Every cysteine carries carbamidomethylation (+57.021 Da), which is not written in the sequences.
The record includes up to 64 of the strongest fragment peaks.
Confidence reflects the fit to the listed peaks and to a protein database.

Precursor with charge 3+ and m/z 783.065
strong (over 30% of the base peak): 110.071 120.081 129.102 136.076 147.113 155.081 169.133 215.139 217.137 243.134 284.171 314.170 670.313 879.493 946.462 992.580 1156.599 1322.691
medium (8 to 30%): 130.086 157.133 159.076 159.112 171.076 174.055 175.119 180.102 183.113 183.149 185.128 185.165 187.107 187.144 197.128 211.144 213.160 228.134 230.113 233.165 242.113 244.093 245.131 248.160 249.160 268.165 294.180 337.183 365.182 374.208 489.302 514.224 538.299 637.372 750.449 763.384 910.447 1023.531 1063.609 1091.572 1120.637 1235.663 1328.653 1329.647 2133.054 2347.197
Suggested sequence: LEAITSAFSVGDPLYIGVDDHK
How sure: strong, 90%
Competing matches: none
Mods: none; Monoisotopic mass: 2346.1743 Da; Cleavages seen: 10 of 21; Neutral mass: 2346.173 Da; Residues whose order the peaks leave open: L1-E2, I4-T5, S6-V10, G11-D12, P13-L14, Y15-I16, G17-V18
Peak assignments: 110.071 Imm-H, 120.081 Imm-F, 129.102 y1-H2O, 130.086 y1-NH3, 136.076 Imm-Y, 147.113 y1, 157.133 internal AI-CO, 159.076 internal SA, 159.112 internal SV-CO, 183.149 internal PL-CO, 185.128 internal AI, 187.107 internal SV, 211.144 internal PL, 215.139 a2, 243.134 b2, 284.171 y2, 314.170 b3, 374.208 internal PLY, 514.224 y4, 670.313 y6, 910.447 y17(2+), 946.462 y8, 1156.599 y10, 1328.653 y12, 1329.647 y12 M+1

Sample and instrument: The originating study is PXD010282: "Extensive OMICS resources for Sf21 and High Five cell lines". The study's record names Spodoptera frugiperda and Trichoplusia ni. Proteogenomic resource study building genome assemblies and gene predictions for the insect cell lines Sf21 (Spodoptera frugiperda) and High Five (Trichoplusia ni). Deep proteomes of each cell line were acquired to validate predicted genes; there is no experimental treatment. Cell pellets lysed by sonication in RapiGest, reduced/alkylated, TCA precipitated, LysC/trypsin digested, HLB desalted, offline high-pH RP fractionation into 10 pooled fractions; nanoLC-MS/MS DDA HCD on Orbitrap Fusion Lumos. Sample conditions: strain: Sf21; material: cells; extract: tryptic peptides, high pH reversed-phase prefractionated; method: MaxQuant Andromeda peak list, HCD FTMS. Digestion enzyme: trypsin. The peak lists were processed by MaxQuant, which moves fragments of known charge to their 1+ m/z.